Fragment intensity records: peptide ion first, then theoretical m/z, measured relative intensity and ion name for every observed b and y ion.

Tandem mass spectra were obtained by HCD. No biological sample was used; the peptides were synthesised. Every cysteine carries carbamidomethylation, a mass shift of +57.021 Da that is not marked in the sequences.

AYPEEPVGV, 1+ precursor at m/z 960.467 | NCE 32
mz 175.108 intensity 40 (y2)
mz 235.108 intensity 40 (b2)
mz 274.176 intensity 90 (y3)
mz 332.160 intensity 20 (b3)
mz 371.229 intensity 999 (y4)
mz 461.203 intensity 30 (b4)
mz 500.271 intensity 100 (y5)
mz 590.246 intensity 70 (b5)
mz 687.298 intensity 20 (b6)
mz 726.367 intensity 400 (y7)
mz 786.367 intensity 10 (b7)
mz 843.388 intensity 20 (b8)
mz 889.430 intensity 20 (y8)

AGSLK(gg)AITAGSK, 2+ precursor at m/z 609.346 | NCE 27
mz 129.066 intensity 30 (b2)
mz 147.113 intensity 100 (y1)
mz 216.098 intensity 160 (b3)
mz 234.145 intensity 40 (y2)
mz 291.166 intensity 170 (y3)
mz 329.182 intensity 60 (b4)
mz 362.203 intensity 200 (y4)
mz 445.259 intensity 230 (y8++)
mz 463.251 intensity 430 (y5)
mz 501.801 intensity 470 (y9++)
mz 545.317 intensity 490 (y10++)
mz 571.320 intensity 350 (b5)
mz 573.828 intensity 200 (y11++)
mz 576.335 intensity 300 (y6)
mz 642.357 intensity 160 (b6)
mz 647.372 intensity 999 (y7)
mz 755.441 intensity 170 (b7)
mz 856.489 intensity 80 (b8)
mz 889.510 intensity 649 (y8)
mz 927.526 intensity 70 (b9)
mz 984.547 intensity 20 (b10)
mz 1002.594 intensity 80 (y9)
mz 1071.579 intensity 50 (b11)
mz 1089.626 intensity 30 (y10)

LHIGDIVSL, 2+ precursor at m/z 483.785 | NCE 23
mz 132.102 intensity 230 (y1)
mz 219.134 intensity 999 (y2)
mz 251.150 intensity 30 (b2)
mz 318.202 intensity 30 (y3)
mz 364.234 intensity 30 (b3)
mz 374.721 intensity 40 (b7++)
mz 418.237 intensity 120 (b8++)
mz 536.283 intensity 50 (b5)
mz 649.367 intensity 430 (b6)
mz 748.435 intensity 969 (b7)
mz 835.467 intensity 240 (b8)

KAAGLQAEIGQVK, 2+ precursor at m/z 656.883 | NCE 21
mz 147.113 intensity 588 (y1)
mz 200.139 intensity 411 (b2)
mz 246.181 intensity 353 (y2)
mz 271.176 intensity 118 (b3)
mz 431.261 intensity 529 (y4)
mz 441.282 intensity 705 (b5)
mz 534.296 intensity 470 (b11++)
mz 544.345 intensity 823 (y5)
mz 569.341 intensity 411 (b6)
mz 583.830 intensity 235 (b12++)
mz 592.835 intensity 411 (y12++)
mz 673.388 intensity 353 (y6)
mz 744.425 intensity 646 (y7)
mz 769.420 intensity 588 (b8)
mz 872.484 intensity 764 (y8)
mz 882.504 intensity 176 (b9)
mz 985.568 intensity 294 (y9)
mz 1042.589 intensity 470 (y10)
mz 1067.584 intensity 353 (b11)
mz 1113.626 intensity 764 (y11)
mz 1166.653 intensity 588 (b12)
mz 1184.663 intensity 999 (y12)

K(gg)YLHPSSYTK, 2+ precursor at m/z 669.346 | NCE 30
mz 147.113 intensity 220 (y1)
mz 248.160 intensity 180 (y2)
mz 406.208 intensity 90 (b2)
mz 411.224 intensity 60 (y3)
mz 498.256 intensity 60 (y4)
mz 519.293 intensity 230 (b3)
mz 585.288 intensity 90 (y5)
mz 596.293 intensity 60 (b9++)
mz 656.351 intensity 380 (b4)
mz 682.341 intensity 999 (y6)
mz 753.404 intensity 50 (b5)
mz 819.400 intensity 310 (y7)
mz 932.484 intensity 300 (y8)
mz 1090.532 intensity 160 (b8)
mz 1095.547 intensity 140 (y9)
mz 1191.579 intensity 150 (b9)

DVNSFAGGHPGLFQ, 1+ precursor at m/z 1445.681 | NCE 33
mz 147.076 intensity 50 (y1)
mz 215.103 intensity 30 (b2)
mz 294.145 intensity 180 (y2)
mz 329.146 intensity 80 (b3)
mz 416.178 intensity 150 (b4)
mz 464.250 intensity 20 (y4)
mz 561.303 intensity 999 (y5)
mz 563.246 intensity 50 (b5)
mz 634.283 intensity 90 (b6)
mz 691.305 intensity 40 (b7)
mz 698.362 intensity 190 (y6)
mz 748.326 intensity 140 (b8)
mz 755.383 intensity 100 (y7)
mz 812.405 intensity 220 (y8)
mz 883.442 intensity 130 (y9)
mz 885.385 intensity 899 (b9)
mz 982.438 intensity 60 (b10)
mz 1030.510 intensity 60 (y10)
mz 1039.459 intensity 120 (b11)
mz 1117.542 intensity 40 (y11)
mz 1152.543 intensity 170 (b12)
mz 1231.585 intensity 30 (y12)
mz 1299.612 intensity 120 (b13)
mz 1330.654 intensity 40 (y13)

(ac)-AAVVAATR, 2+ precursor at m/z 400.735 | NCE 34
mz 175.119 intensity 689 (y1)
mz 185.092 intensity 340 (b2)
mz 276.167 intensity 40 (y2)
mz 284.160 intensity 240 (b3)
mz 347.204 intensity 160 (y3)
mz 418.241 intensity 649 (y4)
mz 517.309 intensity 999 (y5)
mz 616.378 intensity 130 (y6)
mz 626.351 intensity 100 (b7)
mz 687.415 intensity 50 (y7)